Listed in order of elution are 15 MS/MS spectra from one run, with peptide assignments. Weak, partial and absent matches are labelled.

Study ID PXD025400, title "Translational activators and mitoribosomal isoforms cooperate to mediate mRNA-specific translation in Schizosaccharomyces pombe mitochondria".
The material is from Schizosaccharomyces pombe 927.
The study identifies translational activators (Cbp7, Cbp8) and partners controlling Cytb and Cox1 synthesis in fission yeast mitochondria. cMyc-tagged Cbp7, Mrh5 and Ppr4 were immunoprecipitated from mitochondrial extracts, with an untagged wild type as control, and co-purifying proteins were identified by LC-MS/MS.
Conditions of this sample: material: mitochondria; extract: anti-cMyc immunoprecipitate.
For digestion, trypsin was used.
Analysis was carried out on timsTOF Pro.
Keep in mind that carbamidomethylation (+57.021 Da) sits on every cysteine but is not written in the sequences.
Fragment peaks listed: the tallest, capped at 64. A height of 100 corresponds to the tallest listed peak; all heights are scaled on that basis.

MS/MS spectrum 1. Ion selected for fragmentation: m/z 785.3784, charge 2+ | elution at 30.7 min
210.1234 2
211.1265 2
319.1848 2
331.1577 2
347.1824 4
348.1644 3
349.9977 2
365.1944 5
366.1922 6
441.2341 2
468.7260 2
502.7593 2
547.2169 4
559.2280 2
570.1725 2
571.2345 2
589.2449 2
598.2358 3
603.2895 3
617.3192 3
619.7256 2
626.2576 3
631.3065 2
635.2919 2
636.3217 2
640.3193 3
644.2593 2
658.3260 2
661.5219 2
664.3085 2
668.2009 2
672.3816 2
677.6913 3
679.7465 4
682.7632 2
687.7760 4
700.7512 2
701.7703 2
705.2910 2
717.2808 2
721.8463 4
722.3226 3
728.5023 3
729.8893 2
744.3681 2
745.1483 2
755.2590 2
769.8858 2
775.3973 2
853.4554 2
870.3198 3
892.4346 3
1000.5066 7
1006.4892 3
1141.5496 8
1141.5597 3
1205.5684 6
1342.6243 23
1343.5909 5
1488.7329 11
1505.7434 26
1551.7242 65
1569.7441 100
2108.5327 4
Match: QVHPDTGISNQAM(ox)R
How sure: 0.90
Share of listed intensity explained: 41%
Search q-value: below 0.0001
Protein: Histone H2B-alpha (htb1, P04913)
Protein's organism: Schizosaccharomyces pombe
Fragment annotation: 1569.74 parent, 1342.62 y12, 1205.57 y11, 365.19 b3, 347.18 b3-18, 722.32 y6, 1141.56 y11-64, 348.16 b3-17, 892.43 y8, 603.29 y11^2+, 635.29 y5, 210.12 b2-18, 705.29 y6-17, 658.33 y6-64

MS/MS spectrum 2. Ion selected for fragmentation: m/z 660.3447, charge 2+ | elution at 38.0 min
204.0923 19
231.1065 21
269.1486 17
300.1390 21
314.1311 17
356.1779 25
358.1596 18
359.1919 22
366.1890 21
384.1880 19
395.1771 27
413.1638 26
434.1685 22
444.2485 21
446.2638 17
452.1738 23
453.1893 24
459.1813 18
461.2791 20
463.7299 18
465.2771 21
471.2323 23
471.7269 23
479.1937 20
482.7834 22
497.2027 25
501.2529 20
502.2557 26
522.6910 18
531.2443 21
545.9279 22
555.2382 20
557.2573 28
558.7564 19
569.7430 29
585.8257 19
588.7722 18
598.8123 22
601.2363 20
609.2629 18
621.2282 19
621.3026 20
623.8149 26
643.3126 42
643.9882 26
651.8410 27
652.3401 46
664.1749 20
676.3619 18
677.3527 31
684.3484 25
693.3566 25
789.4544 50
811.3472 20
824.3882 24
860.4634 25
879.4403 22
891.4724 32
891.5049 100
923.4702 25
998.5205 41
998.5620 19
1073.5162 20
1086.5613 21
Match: QATETINTTVNK
How sure: 0.90
Share of listed intensity explained: 12%
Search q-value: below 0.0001
Protein: Reticulon-like protein 1 (rtn1, P53694)
Protein's organism: Schizosaccharomyces pombe
Fragment annotation: 789.45 y7, 651.84 parent-17^2+, 413.16 b4-17, 444.25 y4-17, 531.24 b5, 461.28 y4, 676.36 y6

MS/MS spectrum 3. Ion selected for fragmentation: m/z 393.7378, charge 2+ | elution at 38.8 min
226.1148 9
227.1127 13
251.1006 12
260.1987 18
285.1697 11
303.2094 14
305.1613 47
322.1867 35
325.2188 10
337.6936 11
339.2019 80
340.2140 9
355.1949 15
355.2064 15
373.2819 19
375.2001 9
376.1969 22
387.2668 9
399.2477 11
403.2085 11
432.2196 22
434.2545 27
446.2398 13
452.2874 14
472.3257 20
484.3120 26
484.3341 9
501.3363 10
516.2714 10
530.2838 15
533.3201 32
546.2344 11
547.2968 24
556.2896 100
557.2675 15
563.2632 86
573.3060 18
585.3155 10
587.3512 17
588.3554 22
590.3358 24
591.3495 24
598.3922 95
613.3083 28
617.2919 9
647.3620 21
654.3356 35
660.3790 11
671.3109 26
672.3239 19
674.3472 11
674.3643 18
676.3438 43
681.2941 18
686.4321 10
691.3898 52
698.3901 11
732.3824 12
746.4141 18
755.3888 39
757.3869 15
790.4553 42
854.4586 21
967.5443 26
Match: TSPQLLK
How sure: 0.90
Share of listed intensity explained: 11%
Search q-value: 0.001
Protein: Dihydroorotate dehydrogenase (quinone), mitochondrial (ura3, P32747)
Protein's organism: Schizosaccharomyces pombe
Fragment annotation: 598.39 y5, 484.31 y4-17, 373.28 y3, 260.20 y2, 501.34 y4

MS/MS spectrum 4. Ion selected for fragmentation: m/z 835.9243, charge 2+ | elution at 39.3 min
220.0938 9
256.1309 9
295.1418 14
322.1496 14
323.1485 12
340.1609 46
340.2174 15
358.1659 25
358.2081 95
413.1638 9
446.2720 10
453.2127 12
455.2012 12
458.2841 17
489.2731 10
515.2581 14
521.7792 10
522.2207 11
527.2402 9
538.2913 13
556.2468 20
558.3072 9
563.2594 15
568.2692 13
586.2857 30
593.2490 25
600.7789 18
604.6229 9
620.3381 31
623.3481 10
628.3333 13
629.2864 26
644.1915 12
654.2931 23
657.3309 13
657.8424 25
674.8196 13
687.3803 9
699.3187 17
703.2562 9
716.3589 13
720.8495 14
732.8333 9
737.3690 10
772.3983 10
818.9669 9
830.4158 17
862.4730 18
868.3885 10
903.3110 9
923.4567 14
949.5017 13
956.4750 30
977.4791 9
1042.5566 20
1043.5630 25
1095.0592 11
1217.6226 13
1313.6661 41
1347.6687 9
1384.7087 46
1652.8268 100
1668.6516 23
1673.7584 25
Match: QASAPSSPGTTSAAVPGGK
How sure: 0.60
Fragment annotation: 358.21 y4, 340.16 b4-18, 1384.71 y16, 1313.67 y15, 629.29 b7, 358.17 b4, 1043.56 y12 13C, 1042.56 y12, 657.33 y15^2+, 521.78 y12^2+, 256.13 int(SAP)

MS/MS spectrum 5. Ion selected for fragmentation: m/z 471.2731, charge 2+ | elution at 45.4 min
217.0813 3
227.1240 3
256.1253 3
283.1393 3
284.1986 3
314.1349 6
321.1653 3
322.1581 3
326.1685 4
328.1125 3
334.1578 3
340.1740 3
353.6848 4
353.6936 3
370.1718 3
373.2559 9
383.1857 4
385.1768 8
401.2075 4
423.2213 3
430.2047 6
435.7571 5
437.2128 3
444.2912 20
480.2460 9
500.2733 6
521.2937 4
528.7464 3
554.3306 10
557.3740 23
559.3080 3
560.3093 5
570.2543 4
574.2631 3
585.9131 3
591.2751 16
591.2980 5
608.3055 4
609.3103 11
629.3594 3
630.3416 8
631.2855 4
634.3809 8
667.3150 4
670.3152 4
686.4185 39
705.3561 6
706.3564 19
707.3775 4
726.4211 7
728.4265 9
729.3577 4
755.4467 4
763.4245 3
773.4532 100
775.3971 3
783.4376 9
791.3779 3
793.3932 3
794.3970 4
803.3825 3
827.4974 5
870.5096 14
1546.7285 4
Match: APSEIAVVR
How sure: 0.99
Share of listed intensity explained: 50%
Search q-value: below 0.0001
Protein: Deadenylation-dependent mRNA-decapping factor pdc2 (pdc2, O42958)
Protein's organism: Schizosaccharomyces pombe
Fragment annotation: 773.45 y7, 686.42 y6, 557.37 y5, 444.29 y4, 870.51 y8, 373.26 y3, 480.25 b5-18, 385.18 b4, 314.13 int(PSE), 435.76 y8^2+, 755.45 y7-18, 217.08 int(SE), 256.13 b3, 284.20 int(IAV)

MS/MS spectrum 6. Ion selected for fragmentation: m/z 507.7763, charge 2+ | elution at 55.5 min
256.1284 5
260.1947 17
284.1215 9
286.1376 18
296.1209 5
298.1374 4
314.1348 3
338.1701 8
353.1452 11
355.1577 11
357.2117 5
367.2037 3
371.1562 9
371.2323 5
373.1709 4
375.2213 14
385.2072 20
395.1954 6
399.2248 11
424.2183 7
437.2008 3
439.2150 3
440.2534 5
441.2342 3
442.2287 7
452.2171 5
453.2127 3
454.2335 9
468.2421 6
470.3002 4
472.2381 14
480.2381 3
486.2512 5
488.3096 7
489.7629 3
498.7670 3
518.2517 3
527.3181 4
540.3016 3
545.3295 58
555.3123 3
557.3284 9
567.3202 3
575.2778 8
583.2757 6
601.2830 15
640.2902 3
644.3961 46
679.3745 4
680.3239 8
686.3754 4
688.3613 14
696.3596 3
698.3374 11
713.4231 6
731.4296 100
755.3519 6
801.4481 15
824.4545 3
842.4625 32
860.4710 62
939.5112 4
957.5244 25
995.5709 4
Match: GPESVGLDIK
How sure: 0.99
Share of listed intensity explained: 69%
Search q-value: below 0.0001
Protein: Glucosidase 2 subunit alpha (gls2, Q9US55)
Protein's organism: Schizosaccharomyces pombe
Fragment annotation: 731.43 y7, 860.47 y8, 545.33 y5, 644.40 y6, 842.46 y8-18, 957.52 y9, 385.21 int(VGLD), 286.14 int(GLD), 260.19 y2, 375.22 y3, 399.22 int(GLDI), 353.15 b4-18, 284.12 b3, 371.16 b4, 488.31 y4, 755.35 b8, 713.42 y7-18, 296.12 int(PES-18), 357.21 y3-18, 452.22 b5-18, 256.13 a3, 939.51 y9-18, 470.30 y4-18, 527.32 y5-18, 373.17 int(ESVG), 498.77 parent-18^2+, 314.13 int(PES)

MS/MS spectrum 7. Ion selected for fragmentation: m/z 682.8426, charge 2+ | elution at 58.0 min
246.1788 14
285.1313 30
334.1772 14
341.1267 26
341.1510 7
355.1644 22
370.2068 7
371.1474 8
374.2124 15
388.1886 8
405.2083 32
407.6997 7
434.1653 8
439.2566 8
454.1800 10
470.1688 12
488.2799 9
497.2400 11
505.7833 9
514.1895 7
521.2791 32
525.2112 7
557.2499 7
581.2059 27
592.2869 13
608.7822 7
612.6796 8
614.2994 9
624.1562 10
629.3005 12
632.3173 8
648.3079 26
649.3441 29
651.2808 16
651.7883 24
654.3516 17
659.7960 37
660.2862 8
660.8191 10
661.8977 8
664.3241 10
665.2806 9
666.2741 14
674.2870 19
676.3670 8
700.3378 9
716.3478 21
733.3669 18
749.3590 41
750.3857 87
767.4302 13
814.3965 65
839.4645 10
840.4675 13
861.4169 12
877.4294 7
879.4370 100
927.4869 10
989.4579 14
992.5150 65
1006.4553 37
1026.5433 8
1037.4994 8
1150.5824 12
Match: VDSALETQFAAGR
How sure: 0.99
Share of listed intensity explained: 35%
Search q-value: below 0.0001
Fragment annotation: 879.44 y8, 750.39 y7, 992.52 y9, 521.28 y5, 649.34 y6, 355.16 b4-18, 716.35 b7, 733.37 y7-17, 374.21 y4, 1150.58 y11, 861.42 y8-18, 632.32 y6-17

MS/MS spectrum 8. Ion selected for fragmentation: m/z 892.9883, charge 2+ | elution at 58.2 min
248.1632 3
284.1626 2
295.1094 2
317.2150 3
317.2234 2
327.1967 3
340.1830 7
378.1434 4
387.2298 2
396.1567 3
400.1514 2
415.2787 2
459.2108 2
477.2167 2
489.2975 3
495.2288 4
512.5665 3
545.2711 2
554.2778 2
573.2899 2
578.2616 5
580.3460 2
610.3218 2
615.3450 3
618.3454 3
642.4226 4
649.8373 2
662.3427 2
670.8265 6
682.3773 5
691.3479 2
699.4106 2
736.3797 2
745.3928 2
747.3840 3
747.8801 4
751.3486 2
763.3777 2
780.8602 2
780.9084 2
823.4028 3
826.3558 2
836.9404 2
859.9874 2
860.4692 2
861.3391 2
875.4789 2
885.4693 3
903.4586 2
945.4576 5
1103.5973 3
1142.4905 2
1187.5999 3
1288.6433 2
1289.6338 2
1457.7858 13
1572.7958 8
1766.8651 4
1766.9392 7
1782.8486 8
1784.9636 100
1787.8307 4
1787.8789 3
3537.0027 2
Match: IVDSGPILDKEELQTK
How sure: 0.90
Share of listed intensity explained: 48%
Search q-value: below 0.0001
Protein: MICOS complex subunit mic60 (mic60, O59725)
Protein's organism: Schizosaccharomyces pombe
Fragment annotation: 1784.96 parent, 1457.79 y13, 1572.80 y14, 682.38 b7, 618.35 y5, 747.38 y6, 1103.60 y9, 489.30 y4, 248.16 y2, 875.48 y7
Apparently also in the isolation window: FM(ox)TVTIENSESNPAVK (2+, m/z 891.93): 295.11 b2, 396.16 b3, 495.23 b4, 615.35 y6, 945.46 y9, 1288.64 y12

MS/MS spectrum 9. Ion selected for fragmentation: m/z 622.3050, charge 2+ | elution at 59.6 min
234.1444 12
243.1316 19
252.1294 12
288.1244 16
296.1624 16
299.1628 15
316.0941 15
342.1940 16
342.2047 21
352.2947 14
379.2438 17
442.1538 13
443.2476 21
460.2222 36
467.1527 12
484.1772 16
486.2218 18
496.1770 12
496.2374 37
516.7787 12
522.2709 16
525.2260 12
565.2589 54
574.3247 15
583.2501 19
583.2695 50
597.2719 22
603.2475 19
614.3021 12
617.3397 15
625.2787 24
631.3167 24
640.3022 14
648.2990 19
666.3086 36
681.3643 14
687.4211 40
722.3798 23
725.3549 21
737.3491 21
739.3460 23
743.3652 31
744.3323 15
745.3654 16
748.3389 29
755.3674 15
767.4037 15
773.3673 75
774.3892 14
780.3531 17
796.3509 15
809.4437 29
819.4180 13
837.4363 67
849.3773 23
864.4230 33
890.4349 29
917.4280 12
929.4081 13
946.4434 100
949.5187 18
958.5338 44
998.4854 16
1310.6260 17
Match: ELVEPPTAESTA
How sure: 0.90
Share of listed intensity explained: 16%
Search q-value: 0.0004
Protein: Upstream activation factor subunit spp27 (spp27, O74503)
Protein's organism: Schizosaccharomyces pombe
Fragment annotation: 773.37 y8, 837.44 b8, 809.44 a8, 342.20 b3, 243.13 b2, 755.37 y8-18, 819.42 b8-18

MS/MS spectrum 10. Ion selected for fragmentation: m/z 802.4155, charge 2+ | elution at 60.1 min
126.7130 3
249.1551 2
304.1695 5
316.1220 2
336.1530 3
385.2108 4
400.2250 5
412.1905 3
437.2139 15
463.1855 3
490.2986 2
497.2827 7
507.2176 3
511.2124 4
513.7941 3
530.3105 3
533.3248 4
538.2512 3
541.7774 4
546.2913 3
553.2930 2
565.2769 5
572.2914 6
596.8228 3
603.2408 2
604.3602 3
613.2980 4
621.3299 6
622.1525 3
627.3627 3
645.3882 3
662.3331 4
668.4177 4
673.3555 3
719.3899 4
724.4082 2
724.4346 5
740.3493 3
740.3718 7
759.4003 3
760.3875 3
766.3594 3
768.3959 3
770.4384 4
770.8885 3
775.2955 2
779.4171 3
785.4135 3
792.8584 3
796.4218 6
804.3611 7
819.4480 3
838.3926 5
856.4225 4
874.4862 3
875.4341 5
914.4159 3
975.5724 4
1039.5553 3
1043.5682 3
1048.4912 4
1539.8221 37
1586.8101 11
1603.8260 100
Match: HLADQPM(ox)APLELPR
How sure: 0.90
Share of listed intensity explained: 35%
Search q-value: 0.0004
Protein: Mitochondrial import inner membrane translocase subunit tim54 (tim54, O94624)
Protein's organism: Schizosaccharomyces pombe
Fragment annotation: 1603.83 parent, 437.21 b4, 565.28 b5, 724.43 y6, 662.33 b6, 1039.56 y9

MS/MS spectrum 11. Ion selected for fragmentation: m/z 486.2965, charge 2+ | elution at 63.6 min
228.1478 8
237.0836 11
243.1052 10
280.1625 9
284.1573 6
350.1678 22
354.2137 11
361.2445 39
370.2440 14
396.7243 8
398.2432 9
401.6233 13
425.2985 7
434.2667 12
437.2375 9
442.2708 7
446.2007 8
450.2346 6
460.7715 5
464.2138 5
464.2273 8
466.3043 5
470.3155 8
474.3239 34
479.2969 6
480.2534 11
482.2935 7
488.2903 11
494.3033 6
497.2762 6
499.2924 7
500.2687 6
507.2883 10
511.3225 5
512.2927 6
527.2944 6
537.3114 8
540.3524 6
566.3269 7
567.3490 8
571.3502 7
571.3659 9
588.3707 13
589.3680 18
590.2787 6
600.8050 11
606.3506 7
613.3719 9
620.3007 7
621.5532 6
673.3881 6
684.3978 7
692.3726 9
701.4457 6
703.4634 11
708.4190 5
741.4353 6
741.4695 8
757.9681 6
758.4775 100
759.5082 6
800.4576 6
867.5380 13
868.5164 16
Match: NVGLNILTK
How sure: 0.99
Share of listed intensity explained: 31%
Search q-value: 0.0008
Protein: Pentatricopeptide repeat-containing protein 2, mitochondrial (ppr2, O60142)
Protein's organism: Schizosaccharomyces pombe
Fragment annotation: 758.48 y7, 361.24 y3, 474.32 y4, 588.37 y5, 480.25 b5-18, 571.35 y5-17, 701.45 y6

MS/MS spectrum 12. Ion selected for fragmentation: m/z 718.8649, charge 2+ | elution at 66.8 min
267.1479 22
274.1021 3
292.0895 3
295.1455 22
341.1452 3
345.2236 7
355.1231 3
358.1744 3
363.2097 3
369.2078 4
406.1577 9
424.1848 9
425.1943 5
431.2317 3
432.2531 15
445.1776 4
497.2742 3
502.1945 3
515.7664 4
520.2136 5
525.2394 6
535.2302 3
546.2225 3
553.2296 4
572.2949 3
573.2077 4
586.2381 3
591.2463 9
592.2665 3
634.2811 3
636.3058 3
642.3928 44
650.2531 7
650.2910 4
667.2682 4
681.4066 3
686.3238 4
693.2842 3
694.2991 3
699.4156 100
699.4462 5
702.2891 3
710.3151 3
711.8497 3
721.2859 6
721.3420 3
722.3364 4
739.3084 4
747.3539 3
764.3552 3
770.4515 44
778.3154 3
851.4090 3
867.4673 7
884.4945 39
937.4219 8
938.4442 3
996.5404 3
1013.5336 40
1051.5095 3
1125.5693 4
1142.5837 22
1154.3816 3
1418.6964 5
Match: FFEENAGPISAVR
How sure: 0.99
Share of listed intensity explained: 72%
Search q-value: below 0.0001
Protein: La protein homolog (sla1, P87058)
Protein's organism: Schizosaccharomyces pombe
Fragment annotation: 699.42 y7, 642.39 y6, 770.45 y8, 1013.53 y10, 884.49 y9, 295.15 b2, 1142.58 y11, 267.15 a2, 432.25 y4, 406.16 int(FEE), 424.18 b3, 345.22 y3, 867.47 y9-17, 650.25 b5-17, 721.29 b6-17, 667.27 b5, 553.23 b4, 1125.57 y11-17, 778.32 b7-17, 681.41 y7-18

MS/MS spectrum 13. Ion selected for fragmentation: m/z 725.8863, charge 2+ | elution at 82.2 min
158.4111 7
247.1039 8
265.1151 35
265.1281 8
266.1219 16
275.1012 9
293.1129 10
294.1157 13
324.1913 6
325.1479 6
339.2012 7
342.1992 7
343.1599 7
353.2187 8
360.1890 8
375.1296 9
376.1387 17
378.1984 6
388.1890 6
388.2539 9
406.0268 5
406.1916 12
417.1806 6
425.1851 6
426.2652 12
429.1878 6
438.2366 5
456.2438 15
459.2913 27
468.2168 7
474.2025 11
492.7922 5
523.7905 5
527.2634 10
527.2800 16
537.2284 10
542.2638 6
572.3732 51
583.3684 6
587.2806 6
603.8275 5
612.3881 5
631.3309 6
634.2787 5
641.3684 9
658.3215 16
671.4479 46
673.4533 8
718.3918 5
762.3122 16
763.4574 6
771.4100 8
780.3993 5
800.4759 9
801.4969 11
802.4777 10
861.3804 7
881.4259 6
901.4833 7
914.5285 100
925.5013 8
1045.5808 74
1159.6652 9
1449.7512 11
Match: EYIMNEVLALQK
How sure: 0.99
Share of listed intensity explained: 59%
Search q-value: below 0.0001
Protein: Putative endoplasmic reticulum metallopeptidase 1 (erm1, O94702)
Protein's organism: Schizosaccharomyces pombe
Fragment annotation: 914.53 y8, 1045.58 y9, 572.37 y5, 671.45 y6, 265.12 a2, 459.29 y4, 762.31 b6-18, 456.24 int(NEVL), 406.19 b3, 474.20 int(MNEV), 293.11 b2, 537.23 b4, 375.13 int(MNE), 800.48 y7, 388.25 y3, 275.10 b2-18, 861.38 b7-18, 343.16 int(NEV), 342.20 int(EVL), 325.15 int(NEV-18), 378.20 a3, 324.19 int(EVL-18), 388.19 b3-18

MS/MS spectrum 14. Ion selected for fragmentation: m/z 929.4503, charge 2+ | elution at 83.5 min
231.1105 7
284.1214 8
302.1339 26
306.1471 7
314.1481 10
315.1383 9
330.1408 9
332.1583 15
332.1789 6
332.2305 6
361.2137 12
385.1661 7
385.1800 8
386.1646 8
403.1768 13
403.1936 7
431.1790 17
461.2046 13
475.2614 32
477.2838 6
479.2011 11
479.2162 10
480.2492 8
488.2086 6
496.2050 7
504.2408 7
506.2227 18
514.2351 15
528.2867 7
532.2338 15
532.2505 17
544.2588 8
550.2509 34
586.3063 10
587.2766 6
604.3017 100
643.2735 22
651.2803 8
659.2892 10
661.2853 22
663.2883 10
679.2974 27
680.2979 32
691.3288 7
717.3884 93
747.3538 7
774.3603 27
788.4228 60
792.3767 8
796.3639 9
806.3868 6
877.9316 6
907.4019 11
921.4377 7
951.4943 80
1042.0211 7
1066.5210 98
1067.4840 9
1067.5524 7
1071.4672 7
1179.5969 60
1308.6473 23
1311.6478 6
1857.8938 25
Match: FTTEAEIDYAIENVSR
How sure: 0.99
Share of listed intensity explained: 69%
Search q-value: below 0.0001
Protein: Probable cysteine desulfurase, mitochondrial (SPBC21D10.11c, O74351)
Protein's organism: Schizosaccharomyces pombe
Fragment annotation: 604.30 y5, 1066.52 y9, 717.39 y6, 951.49 y8, 788.42 y7, 1179.60 y10, 550.25 b5, 475.26 y4, 679.30 b6, 774.36 b7-18, 302.13 int(TEA), 1857.89 parent, 1308.65 y11, 661.29 b6-18, 431.18 int(TEAE), 332.16 b3-18, 532.23 b5-18, 461.20 b4-18, 361.21 y3, 907.40 b8, 479.22 b4, 792.38 b7, 284.12 int(TEA-18), 231.11 b2-18, 587.28 y5-17

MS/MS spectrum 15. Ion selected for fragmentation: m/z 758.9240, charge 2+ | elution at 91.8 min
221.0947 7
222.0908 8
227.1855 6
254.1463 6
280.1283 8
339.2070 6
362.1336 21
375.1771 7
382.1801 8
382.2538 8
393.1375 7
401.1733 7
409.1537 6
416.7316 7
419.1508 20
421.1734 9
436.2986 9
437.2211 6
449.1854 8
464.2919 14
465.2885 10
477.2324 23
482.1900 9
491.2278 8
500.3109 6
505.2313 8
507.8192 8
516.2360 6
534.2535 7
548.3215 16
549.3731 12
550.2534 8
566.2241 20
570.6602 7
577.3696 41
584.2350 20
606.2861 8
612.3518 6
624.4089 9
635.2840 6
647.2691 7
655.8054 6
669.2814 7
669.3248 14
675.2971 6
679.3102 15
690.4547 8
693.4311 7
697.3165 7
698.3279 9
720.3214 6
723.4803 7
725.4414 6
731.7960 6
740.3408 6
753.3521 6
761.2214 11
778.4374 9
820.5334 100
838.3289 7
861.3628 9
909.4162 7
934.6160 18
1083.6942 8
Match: GYDTFLPVGPIIPK
How sure: 0.90
Share of listed intensity explained: 42%
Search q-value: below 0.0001
Protein: Oxaloacetate tautomerase oaa1, mitochondrial (oaa1, Q9P7L4)
Protein's organism: Schizosaccharomyces pombe
Fragment annotation: 820.53 y8, 577.37 int(PVGPII), 477.23 int(DTFL), 419.15 b4-18, 584.24 b5, 566.22 b5-18, 679.31 b6-18, 669.32 a6, 464.29 int(PVGPI), 624.41 y6, 221.09 b2, 723.48 y7, 697.32 b6